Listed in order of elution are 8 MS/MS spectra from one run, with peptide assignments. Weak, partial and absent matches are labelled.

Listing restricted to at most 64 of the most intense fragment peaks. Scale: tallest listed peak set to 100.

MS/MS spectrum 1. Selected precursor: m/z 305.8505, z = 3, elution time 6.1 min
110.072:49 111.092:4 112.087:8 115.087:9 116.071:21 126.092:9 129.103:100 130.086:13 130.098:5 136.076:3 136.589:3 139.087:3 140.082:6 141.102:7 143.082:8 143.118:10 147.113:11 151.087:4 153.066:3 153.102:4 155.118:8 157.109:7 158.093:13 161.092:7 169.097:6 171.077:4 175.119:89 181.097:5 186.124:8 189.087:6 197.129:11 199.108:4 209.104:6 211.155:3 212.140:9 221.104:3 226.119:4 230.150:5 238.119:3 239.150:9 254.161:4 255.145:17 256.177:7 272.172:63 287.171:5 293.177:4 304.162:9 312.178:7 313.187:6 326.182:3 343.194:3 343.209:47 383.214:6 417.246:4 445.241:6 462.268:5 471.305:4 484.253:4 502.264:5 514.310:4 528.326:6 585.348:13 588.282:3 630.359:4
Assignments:
112.087 immonium R-NH3
136.589 y2++
141.102 int AP-CO
157.109 y1-H2O+
158.093 y1-NH3+
161.092 int ST-CO
169.097 int AP
171.077 int ST-H2O
175.119 y1+
186.124 int GK
189.087 int ST
212.140 b2-H2O+
230.150 b2+
254.161 y2-H2O+
255.145 y2-NH3+
272.172 y2+
287.171 b6++
293.177 y6++
313.187 b3-H2O+
326.182 y3-NH3+
343.209 y3+
417.246 a5+
445.241 b5+
471.305 y4+
528.326 y5+
585.348 y6+
Top candidate: K[+14.0157]STGGKAPR (confidence 80%)

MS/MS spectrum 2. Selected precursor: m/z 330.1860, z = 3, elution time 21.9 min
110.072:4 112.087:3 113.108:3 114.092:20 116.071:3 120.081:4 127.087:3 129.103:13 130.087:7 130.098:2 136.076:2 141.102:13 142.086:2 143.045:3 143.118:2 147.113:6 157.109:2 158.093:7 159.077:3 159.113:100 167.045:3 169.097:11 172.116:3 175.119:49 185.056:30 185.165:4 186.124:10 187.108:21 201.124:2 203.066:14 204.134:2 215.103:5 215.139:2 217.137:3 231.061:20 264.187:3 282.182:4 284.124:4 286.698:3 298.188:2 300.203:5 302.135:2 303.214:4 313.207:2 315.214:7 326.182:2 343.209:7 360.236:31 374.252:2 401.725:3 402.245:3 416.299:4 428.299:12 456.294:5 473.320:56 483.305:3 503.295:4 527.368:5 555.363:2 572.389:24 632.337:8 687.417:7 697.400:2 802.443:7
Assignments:
112.087 immonium R-NH3
157.109 y1-H2O+
158.093 y1-NH3+
159.113 a2+
169.097 b2-H2O+
175.119 y1+
187.108 b2+
203.066 int DD-CO
215.103 int VD
231.061 int DD
284.124 b3-H2O+
286.698 y4++
302.135 b3+
343.209 y2-NH3+
360.236 y2+
401.725 y6++
456.294 y3-NH3+
473.320 y3+
555.363 y4-NH3+
572.389 y4+
687.417 y5+
802.443 y6+
Top candidate: SVDDVIK[+57.0215]R (confidence 75%)

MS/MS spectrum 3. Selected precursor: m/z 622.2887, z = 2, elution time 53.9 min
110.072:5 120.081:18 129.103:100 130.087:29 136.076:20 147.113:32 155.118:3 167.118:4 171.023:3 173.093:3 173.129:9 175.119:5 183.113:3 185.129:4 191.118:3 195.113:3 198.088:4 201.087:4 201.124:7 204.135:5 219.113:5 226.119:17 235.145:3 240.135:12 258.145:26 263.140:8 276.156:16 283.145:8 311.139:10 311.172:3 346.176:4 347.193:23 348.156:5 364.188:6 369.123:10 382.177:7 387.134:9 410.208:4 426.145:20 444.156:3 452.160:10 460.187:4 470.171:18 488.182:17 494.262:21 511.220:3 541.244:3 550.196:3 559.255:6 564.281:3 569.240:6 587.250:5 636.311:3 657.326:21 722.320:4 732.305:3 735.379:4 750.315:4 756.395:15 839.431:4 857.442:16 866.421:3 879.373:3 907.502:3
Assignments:
120.081 immonium F
129.103 y1-H2O+
130.087 y1-NH3+
136.076 immonium Y
147.113 y1+
173.093 int AE-CO
173.129 int TV-CO
183.113 int TV-H2O
191.118 int FA-CO
201.087 int AE
201.124 int TV
219.113 int FA
235.145 int VY-CO
258.145 y2-H2O+
263.140 int VY
276.156 y2+
283.145 int YF-CO
311.139 int YF
346.176 int TVY-H2O
347.193 y3+
348.156 int FAE
364.188 int TVY
369.123 b3-H2O+
382.177 int YFA
387.134 b3+
410.208 int VYF
460.187 a4+
470.171 b4-H2O+
488.182 b4+
494.262 y4+
511.220 int YFAE
559.255 a5+
569.240 b5-H2O+
587.250 b5+
657.326 y5+
722.320 a6+
732.305 b6-H2O+
750.315 b6+
756.395 y6+
839.431 y7-H2O+
857.442 y7+
879.373 b7-H2O+
Top candidate: C[+39.9949]DKTVYFAEK (confidence 70%)

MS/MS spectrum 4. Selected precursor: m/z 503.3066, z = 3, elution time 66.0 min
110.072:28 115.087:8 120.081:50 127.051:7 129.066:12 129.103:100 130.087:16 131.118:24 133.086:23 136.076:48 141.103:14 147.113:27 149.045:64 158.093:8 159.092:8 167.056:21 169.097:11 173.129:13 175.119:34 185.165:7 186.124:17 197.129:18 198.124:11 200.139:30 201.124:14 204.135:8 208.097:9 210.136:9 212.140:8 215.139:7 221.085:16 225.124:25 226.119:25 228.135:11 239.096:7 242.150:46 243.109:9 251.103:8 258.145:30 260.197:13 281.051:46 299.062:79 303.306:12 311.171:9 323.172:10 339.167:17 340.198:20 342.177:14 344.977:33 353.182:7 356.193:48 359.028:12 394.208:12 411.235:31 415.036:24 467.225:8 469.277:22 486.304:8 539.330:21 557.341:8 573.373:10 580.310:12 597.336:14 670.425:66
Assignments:
225.124 b2-NH3+
242.150 b2+
260.197 y2+
339.167 b3-NH3+
356.193 b3+
469.277 b4+
573.373 y5+
580.310 b5-NH3+
597.336 b5+
670.425 y6+
Top candidate: LQNLQLQPGK[+57.0215]AKL (confidence 65%); alternatively LQNLQLQPGKAK[+57.0215]L (confidence 5%)
Too few site-determining ions to place the modification firmly.

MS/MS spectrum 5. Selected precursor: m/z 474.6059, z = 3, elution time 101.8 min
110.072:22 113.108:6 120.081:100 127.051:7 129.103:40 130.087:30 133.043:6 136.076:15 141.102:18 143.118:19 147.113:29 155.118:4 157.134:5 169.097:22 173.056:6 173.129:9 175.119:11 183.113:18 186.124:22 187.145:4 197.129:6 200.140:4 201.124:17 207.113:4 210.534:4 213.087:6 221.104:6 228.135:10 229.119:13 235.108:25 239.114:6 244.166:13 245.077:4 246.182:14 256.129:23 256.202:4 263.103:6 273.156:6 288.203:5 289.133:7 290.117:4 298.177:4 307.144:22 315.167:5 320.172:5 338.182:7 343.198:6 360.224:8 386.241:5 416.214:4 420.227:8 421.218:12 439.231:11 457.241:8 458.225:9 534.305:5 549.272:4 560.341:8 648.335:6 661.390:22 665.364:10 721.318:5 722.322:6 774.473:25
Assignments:
120.081 immonium F
129.103 y1-H2O+
130.087 y1-NH3+
147.113 y1+
201.124 a2+
229.119 b2+
246.182 y2+
315.167 int SLN
343.198 y3-NH3+
360.224 y3+
386.241 int SK[+57.0215]L
416.214 int TSLN
420.227 int FSK[+57.0215]
560.341 y5+
648.335 b5+
661.390 y6+
774.473 y7+
Top candidate: IDFSK[+57.0215]LTSLNVK (confidence 65%); alternatively [+57.0215]-IDFSKLTSLNVK (confidence 5%)
Too few site-determining ions to place the modification firmly.

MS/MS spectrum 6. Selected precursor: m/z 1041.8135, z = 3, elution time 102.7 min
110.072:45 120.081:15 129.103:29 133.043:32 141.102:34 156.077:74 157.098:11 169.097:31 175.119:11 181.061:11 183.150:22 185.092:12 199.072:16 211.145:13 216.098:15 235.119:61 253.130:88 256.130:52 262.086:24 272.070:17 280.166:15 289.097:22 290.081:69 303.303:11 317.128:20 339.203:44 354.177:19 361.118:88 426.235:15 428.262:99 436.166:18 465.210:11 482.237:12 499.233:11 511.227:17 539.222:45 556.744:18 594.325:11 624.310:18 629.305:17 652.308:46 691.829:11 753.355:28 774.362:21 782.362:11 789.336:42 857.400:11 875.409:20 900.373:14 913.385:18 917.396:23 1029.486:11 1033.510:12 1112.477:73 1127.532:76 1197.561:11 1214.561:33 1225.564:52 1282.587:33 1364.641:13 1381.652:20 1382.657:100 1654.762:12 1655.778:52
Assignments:
110.072 immonium H
120.081 immonium F
129.103 int GV-CO
133.043 immonium C(cam)
141.102 int AP-CO
156.077 y1+
157.098 int GV
169.097 int AP
183.150 int PL-CO
185.092 int SP
199.072 b2-NH3+
211.145 int PL
216.098 b2+
235.119 y2-H2O+
253.130 y2+
256.130 int PAS
262.086 int TC[+57.0215]
272.070 int C[+57.0215]E-H2O
289.097 int C[+57.0215]Q
290.081 int C[+57.0215]E
317.128 int GVC[+57.0215]
339.203 int PLQ
354.177 y3+
361.118 int C[+57.0215]EA
426.235 int SPLQ
436.166 int QC[+57.0215]F
465.210 y4-NH3+
482.237 y4+
499.233 int PLQC[+57.0215]
511.227 a5+
539.222 b5+
556.744 b10++
594.325 int PASPLQ
624.310 a6+
629.305 y5+
652.308 b6+
691.829 y12++
753.355 b7+
774.362 int PLQC[+57.0215]FQ
789.336 y6+
900.373 y7-NH3+
913.385 b8+
917.396 y7+
1112.477 b10+
1127.532 y9+
1214.561 y10+
1225.564 b11+
1282.587 b12+
1364.641 b13-NH3+
1381.652 b13+
1382.657 y12+
Top candidate: SQDAHITC[+57.0215]QALGVC[+57.0215]EAPASPLQC[+57.0215]FQTPH (confidence 99%)
Chemical formula: C131H203N39O44S3
Intensity explained: 85%
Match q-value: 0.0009
Cleavage: one end was not made by the enzyme

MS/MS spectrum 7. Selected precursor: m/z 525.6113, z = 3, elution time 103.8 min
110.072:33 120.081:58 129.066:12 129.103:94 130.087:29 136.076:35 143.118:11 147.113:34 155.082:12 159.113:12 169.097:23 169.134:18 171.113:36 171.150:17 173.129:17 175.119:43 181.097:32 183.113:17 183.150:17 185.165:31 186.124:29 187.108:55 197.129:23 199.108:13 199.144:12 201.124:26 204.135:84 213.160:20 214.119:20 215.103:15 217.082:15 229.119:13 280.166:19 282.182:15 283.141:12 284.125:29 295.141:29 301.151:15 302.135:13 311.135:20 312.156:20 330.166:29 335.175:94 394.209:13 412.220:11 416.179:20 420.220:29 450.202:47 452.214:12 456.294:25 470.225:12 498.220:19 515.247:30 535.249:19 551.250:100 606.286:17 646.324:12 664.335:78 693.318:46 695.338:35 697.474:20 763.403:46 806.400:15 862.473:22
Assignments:
129.103 y1-H2O+
130.087 y1-NH3+
147.113 y1+
171.113 int PT-CO
171.150 int VV-CO
173.129 int TV-CO
181.097 int PT-H2O
183.113 int TV-H2O
185.165 int VL-CO
186.124 a2+
187.108 y2-NH3+
199.108 int PT
199.144 int VV
201.124 int TV
204.135 y2+
213.160 int VL
214.119 b2+
215.103 int VN[+0.9840]
217.082 int TD
283.141 b3-H2O+
284.125 b3-NH3+
301.151 b3+
302.135 int SVN[+0.9840]
312.156 int VN[+0.9840]P
330.166 int LTD
335.175 y3+
416.179 int NSVN[+0.9840]
450.202 y4+
498.220 b5-NH3+
515.247 b5+
551.250 y5+
646.324 y6-H2O+
664.335 y6+
695.338 b7-H2O+
763.403 y7+
862.473 y8+
Top candidate: VNSVN[+0.9840]PTVVLTDMGK (confidence 60%); alternatively VN[+0.9840]SVNPTVVLTDMGK (confidence 35%)
Too few site-determining ions to place the modification firmly.

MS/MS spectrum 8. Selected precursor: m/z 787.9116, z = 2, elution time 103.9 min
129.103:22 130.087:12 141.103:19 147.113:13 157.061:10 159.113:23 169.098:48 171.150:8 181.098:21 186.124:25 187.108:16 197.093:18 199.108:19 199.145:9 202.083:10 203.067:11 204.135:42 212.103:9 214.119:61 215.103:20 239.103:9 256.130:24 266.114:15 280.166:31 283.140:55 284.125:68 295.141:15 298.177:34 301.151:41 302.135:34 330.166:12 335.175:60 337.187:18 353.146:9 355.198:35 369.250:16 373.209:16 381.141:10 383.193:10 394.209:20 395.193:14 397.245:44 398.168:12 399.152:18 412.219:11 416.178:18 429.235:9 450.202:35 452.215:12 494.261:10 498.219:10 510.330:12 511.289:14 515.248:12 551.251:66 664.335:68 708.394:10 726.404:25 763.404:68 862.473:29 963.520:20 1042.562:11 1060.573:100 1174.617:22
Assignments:
129.103 y1-H2O+
130.087 y1-NH3+
147.113 y1+
171.150 int VV-CO
181.098 int PT-H2O
186.124 y2-H2O+
187.108 a2+
197.093 b2-H2O+
199.108 int PT
199.145 int VV
203.067 int N[+0.9840]S
204.135 y2+
212.103 int NP
214.119 int VN
215.103 b2+
280.166 int PTV-H2O
283.140 int SVN-H2O
284.125 b3-H2O+
298.177 int PTV
301.151 int SVN
302.135 b3+
330.166 int LTD
335.175 y3+
383.193 b4-H2O+
397.245 int PTVV
412.219 int VNPT
416.178 int N[+0.9840]SVN
429.235 int VLTD
450.202 y4+
498.219 b5-NH3+
510.330 int PTVVL
515.248 b5+
551.251 y5+
664.335 y6+
763.404 y7+
862.473 y8+
963.520 y9+
1042.562 y10-H2O+
1060.573 y10+
1174.617 y11+
Top candidate: VN[+0.9840]SVNPTVVLTDMGK (confidence 45%)

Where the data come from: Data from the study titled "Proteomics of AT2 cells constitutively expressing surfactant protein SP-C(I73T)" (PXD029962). The biological source of the sample is Mus musculus. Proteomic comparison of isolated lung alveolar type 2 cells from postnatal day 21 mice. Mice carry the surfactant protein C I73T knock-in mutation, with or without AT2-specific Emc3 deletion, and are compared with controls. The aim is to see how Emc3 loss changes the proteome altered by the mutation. Recorded for this sample: strain: C57BL/6J; material: isolated lung alveolar type 2 cells; genotype: wild type (WT/CreERT). The sample was digested using trypsin. The fragmentation method was HCD, and the measurements were made on Q Exactive HF.